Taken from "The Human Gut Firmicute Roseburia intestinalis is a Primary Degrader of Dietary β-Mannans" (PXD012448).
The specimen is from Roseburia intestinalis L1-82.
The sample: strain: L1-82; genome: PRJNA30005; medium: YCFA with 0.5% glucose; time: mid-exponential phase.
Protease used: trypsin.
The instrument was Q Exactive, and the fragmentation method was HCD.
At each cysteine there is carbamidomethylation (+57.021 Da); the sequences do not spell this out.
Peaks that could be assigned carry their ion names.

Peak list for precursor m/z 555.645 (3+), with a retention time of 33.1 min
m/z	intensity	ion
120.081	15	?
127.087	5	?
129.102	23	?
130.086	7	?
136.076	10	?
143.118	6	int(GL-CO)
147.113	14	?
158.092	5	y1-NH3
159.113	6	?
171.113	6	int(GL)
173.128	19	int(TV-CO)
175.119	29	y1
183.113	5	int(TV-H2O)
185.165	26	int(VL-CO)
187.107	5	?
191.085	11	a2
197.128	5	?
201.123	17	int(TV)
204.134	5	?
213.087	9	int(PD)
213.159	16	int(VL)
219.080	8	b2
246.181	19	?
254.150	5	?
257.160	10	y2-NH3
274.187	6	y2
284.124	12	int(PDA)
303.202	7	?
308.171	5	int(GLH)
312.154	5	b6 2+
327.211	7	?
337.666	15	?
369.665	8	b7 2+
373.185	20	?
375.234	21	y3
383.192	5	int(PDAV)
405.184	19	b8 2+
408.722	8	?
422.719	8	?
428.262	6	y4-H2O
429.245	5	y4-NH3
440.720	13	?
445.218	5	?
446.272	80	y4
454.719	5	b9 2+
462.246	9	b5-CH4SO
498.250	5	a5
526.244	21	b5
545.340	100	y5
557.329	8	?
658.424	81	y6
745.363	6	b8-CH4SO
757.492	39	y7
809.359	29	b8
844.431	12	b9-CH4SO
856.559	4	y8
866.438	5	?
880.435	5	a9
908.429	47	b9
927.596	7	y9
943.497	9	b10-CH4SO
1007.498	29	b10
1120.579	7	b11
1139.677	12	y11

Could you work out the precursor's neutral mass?
1663.913 Da = 3 × (m/z − 1.00728).

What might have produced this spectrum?
M[+15.9949]AGLHPDAVVLVATVR, very strong

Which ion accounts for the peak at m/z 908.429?
m/z 908.429 corresponds to b9, i.e. the first 9 residues (MAGLHPDAV), charge 1+.

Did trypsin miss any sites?
No missed cleavages.

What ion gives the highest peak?
The ion y5 gives the peak at m/z 545.340; it corresponds to the last 5 residues (VATVR), charge 1+.